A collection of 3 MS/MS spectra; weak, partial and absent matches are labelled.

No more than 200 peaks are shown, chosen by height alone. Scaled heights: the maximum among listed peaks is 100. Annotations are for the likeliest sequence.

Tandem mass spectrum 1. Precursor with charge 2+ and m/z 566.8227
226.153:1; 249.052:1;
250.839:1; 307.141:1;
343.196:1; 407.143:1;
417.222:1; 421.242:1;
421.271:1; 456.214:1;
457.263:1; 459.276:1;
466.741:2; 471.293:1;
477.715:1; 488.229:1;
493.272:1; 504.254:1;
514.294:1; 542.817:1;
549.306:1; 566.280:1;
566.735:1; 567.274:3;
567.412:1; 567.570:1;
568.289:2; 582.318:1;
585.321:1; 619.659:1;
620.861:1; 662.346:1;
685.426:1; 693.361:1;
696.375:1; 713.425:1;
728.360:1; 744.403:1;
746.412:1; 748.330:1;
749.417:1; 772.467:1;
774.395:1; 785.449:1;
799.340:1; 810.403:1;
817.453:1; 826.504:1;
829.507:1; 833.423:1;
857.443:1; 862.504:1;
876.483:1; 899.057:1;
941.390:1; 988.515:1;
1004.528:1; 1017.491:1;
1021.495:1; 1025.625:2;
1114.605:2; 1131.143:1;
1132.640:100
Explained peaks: 307.14 is y2+; 662.35 is y5+; 343.20 is b2+; 471.29 is b3+; 713.43 is b5+; 826.50 is b6+; 582.32 is b4-H2O+; 685.43 is a5+; 1132.64 is precursor+
Sequence: K(hib)QKELLC(cam)K [long shot, 25%] or KQK(hib)ELLC(cam)K [long shot, 5%]
Observed mass: 1131.631 Da

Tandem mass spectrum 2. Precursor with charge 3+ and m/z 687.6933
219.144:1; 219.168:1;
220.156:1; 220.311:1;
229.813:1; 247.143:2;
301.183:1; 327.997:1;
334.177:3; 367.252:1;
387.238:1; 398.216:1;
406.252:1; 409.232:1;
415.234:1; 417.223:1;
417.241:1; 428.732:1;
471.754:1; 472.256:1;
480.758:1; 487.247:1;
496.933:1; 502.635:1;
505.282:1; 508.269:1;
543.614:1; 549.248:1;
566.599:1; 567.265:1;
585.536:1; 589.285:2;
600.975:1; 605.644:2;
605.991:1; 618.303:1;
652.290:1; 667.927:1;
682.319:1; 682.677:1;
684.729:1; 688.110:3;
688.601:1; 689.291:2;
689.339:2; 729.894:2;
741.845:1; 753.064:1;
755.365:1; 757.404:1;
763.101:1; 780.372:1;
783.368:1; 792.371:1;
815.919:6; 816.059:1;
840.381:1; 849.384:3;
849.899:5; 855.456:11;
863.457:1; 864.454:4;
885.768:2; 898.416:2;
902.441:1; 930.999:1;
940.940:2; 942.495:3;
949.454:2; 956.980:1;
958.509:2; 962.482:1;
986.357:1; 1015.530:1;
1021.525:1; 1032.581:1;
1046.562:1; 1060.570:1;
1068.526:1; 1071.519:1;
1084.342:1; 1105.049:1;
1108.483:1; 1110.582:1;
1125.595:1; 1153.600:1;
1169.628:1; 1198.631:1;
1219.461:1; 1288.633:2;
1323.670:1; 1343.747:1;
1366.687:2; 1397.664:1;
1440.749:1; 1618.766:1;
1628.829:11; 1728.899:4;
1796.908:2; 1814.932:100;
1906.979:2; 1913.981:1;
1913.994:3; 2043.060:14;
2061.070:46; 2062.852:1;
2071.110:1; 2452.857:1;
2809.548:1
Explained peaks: 618.30 is y5+; 755.37 is y6+; 902.44 is y7+; 1015.53 is y8+; 508.27 is y8++; 1628.83 is y13+; 864.45 is y14++; 1814.93 is y15+; 605.64 is y15+++; 1913.99 is y16+; 247.14 is b2+; 334.18 is b3+; 1046.56 is b9+; 1110.58 is y9-H2O+; 1440.75 is y11-NH3+; 855.46 is y14-H2O++; 1796.91 is y15-H2O+; 415.23 is b4-H2O+; 472.26 is b5-H2O+; 2061.07 is precursor+; 398.22 is internal LFH
Sequence: FVSVGNDK(hib)ILFHEVNEK [long shot, 35%]
Observed mass: 2060.058 Da

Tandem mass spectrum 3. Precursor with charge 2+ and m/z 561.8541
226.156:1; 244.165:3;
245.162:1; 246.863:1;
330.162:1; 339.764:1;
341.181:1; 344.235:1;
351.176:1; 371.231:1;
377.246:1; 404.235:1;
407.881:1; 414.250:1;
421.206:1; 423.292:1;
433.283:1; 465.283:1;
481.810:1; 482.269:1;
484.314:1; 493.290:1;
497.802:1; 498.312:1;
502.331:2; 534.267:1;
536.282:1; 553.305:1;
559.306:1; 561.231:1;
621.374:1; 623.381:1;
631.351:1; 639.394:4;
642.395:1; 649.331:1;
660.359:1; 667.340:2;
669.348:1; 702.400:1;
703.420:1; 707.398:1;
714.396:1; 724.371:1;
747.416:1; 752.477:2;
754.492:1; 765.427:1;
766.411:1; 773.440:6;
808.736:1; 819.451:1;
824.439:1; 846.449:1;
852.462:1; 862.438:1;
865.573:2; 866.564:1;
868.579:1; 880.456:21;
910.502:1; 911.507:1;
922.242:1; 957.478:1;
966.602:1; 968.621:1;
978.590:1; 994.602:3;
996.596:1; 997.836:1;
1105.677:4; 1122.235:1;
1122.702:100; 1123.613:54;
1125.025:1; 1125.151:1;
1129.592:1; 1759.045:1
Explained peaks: 502.33 is y3+; 639.39 is y4+; 752.48 is y5+; 865.57 is y6+; 433.28 is y6++; 994.60 is y7+; 497.80 is y7++; 371.23 is b3+; 484.31 is b4+; 621.37 is b5+; 1122.70 is precursor+
Sequence: KEIIHK(hib)IR [long shot, 35%]
Observed mass: 1121.694 Da

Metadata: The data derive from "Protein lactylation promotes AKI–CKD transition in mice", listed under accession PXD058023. Species of origin: Mus musculus. Protein digestion was performed with trypsin. Data were collected on timsTOF Pro. Multiply charged fragments may be listed at their singly charged m/z, since the data were charge-deconvoluted.